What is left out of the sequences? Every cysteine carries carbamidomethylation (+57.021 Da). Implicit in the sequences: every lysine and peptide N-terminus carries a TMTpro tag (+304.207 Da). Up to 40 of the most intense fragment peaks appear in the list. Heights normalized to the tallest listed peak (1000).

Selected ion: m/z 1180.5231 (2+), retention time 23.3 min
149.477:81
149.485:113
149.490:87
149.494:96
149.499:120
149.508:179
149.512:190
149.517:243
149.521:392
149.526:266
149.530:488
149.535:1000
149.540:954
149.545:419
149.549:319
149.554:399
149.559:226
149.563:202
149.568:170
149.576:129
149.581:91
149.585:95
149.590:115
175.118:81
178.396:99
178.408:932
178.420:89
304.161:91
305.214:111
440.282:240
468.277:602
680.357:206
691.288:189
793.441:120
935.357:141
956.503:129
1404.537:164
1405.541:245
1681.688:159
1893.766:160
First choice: YPDLYPQEDEDEEEER 0.99
Modified residues: only the fixed ones; Molecular formula: C95[13C]7H147N21[15N]2O41; Error: +0.7 ppm; Cleavages seen: 8 of 15; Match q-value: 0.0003; From protein: Mitochondrial intermembrane space import and assembly protein 40 (CHCHD4, Q8N4Q1); Location: 101-116; Organism: Homo sapiens; Precursor neutral mass: 2359.032 Da; Stretches of unproven order: P2-D3, P6-D9, E10-D11
Peaks accounted for:
- y1, 175.118
- y2, 304.161
- y5, 691.288
- y7, 935.357
- y11, 1404.537
- b1, 468.277
- b3, 680.357
- b4, 793.441
- b5, 956.503
- a1, 440.282
- intact tag, 305.214
- y11 iso1, 1405.541

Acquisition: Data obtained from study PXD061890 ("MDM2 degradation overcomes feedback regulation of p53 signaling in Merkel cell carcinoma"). Biological source: Homo sapiens. Proteolysis was carried out with trypsin. The measurements used Orbitrap Fusion Lumos as the mass spectrometer and HCD for fragmentation.